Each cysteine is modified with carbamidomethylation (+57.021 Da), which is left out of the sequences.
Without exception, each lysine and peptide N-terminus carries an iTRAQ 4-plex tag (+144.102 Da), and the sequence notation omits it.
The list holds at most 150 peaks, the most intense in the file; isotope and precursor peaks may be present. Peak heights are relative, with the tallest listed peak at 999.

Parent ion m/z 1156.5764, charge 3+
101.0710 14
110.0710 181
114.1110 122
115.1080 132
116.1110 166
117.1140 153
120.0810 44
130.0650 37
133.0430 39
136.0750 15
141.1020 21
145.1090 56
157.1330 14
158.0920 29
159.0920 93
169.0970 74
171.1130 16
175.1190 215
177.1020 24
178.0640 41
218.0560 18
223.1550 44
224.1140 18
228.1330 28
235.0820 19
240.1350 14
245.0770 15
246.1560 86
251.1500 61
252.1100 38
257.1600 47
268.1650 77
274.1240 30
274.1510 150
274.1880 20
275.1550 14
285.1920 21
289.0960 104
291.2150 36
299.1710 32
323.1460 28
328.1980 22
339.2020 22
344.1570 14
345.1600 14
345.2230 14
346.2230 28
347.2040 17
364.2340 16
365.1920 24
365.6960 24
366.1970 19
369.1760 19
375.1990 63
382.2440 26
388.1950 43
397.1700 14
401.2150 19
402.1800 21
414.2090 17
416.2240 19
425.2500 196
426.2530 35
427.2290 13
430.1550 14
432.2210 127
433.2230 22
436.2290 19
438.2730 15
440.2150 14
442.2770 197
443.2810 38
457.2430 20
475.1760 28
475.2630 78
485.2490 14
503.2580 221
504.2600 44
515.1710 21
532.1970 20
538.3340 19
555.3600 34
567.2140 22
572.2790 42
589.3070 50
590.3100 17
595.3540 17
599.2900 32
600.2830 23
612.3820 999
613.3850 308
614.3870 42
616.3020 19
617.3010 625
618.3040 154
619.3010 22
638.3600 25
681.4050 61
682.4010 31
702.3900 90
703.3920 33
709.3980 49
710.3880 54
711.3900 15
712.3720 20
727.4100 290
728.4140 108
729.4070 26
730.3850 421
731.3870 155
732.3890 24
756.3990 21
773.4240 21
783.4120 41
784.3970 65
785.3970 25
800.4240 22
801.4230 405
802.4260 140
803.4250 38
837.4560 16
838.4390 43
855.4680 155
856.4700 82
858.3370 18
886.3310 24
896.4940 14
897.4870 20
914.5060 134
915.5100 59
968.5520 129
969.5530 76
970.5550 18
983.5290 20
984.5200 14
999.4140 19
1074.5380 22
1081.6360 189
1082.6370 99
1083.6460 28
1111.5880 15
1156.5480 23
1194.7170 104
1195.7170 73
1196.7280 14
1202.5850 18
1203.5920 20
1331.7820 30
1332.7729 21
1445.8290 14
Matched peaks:
  612.3820 y6
  617.3010 b5
  730.3850 b6
  801.4230 b7
  613.3850 y6 M+1
  727.4100 y7
  503.2580 b4
  175.1190 y1
  442.2770 y4
  425.2500 y4-NH3
  1081.6360 y10
  110.0710 imm H
  116.1110 reporter ion
  731.3870 b6 M+1
  855.4680 y8
  618.3040 b5 M+1
  117.1140 reporter ion
  274.1510 b1
  802.4260 b7 M+1
  914.5060 b8
  115.1080 reporter ion
  968.5520 y9
  432.2210 b3
  114.1110 reporter ion
  728.4140 y7 M+1
  289.0960 int. CQ
  1194.7170 y11
  1082.6370 y10 M+1
  159.0920 imm W
  702.3900 a6
  246.1560 a1
  856.4700 y8 M+1
  475.2630 a4
  268.1650 int. GLP
  969.5530 y9 M+1
  169.0970 int. PA
  1195.7170 y11 M+1
  784.3970 b7-NH3
  375.1990 b2
  251.1500 int. HL
  915.5100 b8 M+1
  145.1090 intact tag
  710.3880 y7-NH3
  589.3070 a5
  257.1600 y2-NH3
  504.2600 b4 M+1
  120.0810 imm F
  223.1550 int. HL-CO
  838.4390 y8-NH3
  614.3870 y6 M+2
  783.4120 b7-H2O
  133.0430 imm C(cam)
  443.2810 y4 M+1
  803.4250 b7 M+2
  252.1100 int. NH
  426.2530 y4-NH3 M+1
  555.3600 y5
  703.3920 a6 M+1
  599.2900 b5-H2O
  299.1710 int. ANL
  1331.7820 y12
  274.1240 int. IC
  158.0920 y1-NH3
  228.1330 int. NL
  1083.6460 y10 M+2
  475.1760 int. CQW
  323.1460 int. ANH
  785.3970 b7-NH3 M+1
  732.3890 b6 M+2
  365.1920 int. NHL
  328.1980 y3-NH3
  433.2230 b3 M+1
  1074.5380 b9
  339.2020 int. GLPA
  402.1800 int. ICQ
  141.1020 int. PA-CO
  773.4240 a7
  274.1880 y2
  897.4870 b8-NH3
  532.1970 int. CQWG
  1203.5920 b10 M+1
  712.3720 b6-H2O
  538.3340 y5-NH3
  436.2290 int. ANHL
  224.1140 int. NH-CO
  1202.5850 b10
  970.5550 y9 M+2
  347.2040 a2
  414.2090 b3-H2O
  590.3100 a5 M+1
  595.3540 y6-NH3
  171.1130 int. GL
  364.2340 int. HLL
  245.0770 int. DE
  711.3900 y7-NH3 M+1
  485.2490 b4-H2O
  275.1550 b1 M+1
  1196.7280 y11 M+2
  344.1570 int. TGAN
  1445.8290 y13
  345.1600 int. AIC
  345.2230 y3
  430.1550 int. DEAN
  101.0710 imm Q
  896.4940 b8-H2O
First choice: ETGANLAICQWGFDDEANHLLLQN[+0.9840]GLPAVR
ID confidence: confident, 99%
Calculated mass: 3466.7061 Da
Precursor mass error: +0.4 ppm
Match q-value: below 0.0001

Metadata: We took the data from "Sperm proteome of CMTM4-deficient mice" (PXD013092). Taxon: Mus musculus. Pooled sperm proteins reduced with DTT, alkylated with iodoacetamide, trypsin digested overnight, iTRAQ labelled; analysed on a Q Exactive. The sample: material: sperm; itraq mix: Cmtm4 knockout and wild type. Protease: trypsin. The mass spectrometer was Q Exactive.